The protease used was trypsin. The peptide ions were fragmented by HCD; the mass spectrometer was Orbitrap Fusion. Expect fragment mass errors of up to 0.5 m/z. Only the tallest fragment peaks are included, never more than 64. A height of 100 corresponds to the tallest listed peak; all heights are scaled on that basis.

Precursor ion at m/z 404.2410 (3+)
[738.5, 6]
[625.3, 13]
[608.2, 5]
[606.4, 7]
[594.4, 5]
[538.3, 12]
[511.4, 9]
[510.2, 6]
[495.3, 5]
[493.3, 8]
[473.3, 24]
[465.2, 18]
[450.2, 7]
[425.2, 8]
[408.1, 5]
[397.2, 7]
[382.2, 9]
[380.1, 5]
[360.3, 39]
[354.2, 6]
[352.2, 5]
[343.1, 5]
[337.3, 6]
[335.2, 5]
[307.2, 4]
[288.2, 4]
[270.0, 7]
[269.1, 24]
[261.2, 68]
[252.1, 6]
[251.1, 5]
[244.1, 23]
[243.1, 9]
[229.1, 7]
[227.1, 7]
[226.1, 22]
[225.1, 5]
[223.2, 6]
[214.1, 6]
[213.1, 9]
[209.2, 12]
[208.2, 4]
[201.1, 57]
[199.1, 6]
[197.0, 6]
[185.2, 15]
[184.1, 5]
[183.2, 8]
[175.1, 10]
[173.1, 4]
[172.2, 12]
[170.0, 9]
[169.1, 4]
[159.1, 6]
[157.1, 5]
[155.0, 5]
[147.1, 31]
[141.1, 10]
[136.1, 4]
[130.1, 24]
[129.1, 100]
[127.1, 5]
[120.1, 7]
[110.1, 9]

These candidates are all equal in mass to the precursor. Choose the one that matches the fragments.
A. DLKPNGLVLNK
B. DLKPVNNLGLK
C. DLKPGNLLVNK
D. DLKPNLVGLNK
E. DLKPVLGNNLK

C: DLKPGNLLVNK.

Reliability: secure
Identified fragments:
y1-H2O 129.1
y1 147.1
a2 201.1
b2 229.1
y2-H2O 243.1
y2-NH3 244.1
y2 261.2
y3 360.3
y4 473.3
b5-H2O 493.3
b5 511.4
b6 625.3
b7 738.5